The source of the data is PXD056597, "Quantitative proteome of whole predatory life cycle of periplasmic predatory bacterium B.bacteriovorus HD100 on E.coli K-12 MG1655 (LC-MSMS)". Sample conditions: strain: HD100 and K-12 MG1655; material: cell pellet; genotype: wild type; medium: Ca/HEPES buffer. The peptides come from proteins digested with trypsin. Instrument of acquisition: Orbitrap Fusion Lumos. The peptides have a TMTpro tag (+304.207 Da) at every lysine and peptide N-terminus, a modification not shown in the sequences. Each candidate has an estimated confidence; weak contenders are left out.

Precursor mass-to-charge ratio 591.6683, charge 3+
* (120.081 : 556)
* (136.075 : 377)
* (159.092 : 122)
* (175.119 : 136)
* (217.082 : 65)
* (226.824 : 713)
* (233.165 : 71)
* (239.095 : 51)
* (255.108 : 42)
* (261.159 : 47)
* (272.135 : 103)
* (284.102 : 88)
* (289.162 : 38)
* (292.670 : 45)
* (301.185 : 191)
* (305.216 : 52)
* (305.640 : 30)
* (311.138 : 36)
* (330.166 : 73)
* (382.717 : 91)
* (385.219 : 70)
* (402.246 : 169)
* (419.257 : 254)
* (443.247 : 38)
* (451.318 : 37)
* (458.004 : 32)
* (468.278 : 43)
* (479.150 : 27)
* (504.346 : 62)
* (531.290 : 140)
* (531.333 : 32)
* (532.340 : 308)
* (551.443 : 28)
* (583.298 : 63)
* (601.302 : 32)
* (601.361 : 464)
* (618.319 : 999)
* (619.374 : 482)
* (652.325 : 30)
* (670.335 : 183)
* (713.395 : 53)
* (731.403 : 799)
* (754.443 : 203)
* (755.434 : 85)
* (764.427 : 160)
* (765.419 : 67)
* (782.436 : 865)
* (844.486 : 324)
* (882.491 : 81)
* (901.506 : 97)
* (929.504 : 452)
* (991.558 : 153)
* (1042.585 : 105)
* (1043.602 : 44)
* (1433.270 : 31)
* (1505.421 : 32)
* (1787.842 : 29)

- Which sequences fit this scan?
  1. NLSYFLISELNR 0.99

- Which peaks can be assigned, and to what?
  y5 618.319
b4 782.436
y6 731.403
imm. F 120.081
b3 619.374
b3-H2O 601.361
b5 929.504
imm. Y 136.075
y7 844.486
b2 532.340
b1 419.257
a4 754.443
y3 402.246
b4-H2O 764.427
y8 991.558
y4 531.290
y1 175.119
b6 1042.585
y2-NH3 272.135
a5 901.506
internal-ISE 330.166
internal-FL-CO 233.165
y3-NH3 385.219
internal-SE 217.082
a2 504.346
y6-H2O 713.395
intact tag 305.216
internal-FL 261.159
y2 289.162
internal-LISE 443.247
internal-YF 311.138

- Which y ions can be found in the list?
  y1, y2, y3, y4, y5, y6, y7 and y8.

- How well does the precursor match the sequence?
  The calculated m/z equals 591.6671; accordingly, the error equals +2.1 ppm.

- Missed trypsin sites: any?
  None were missed.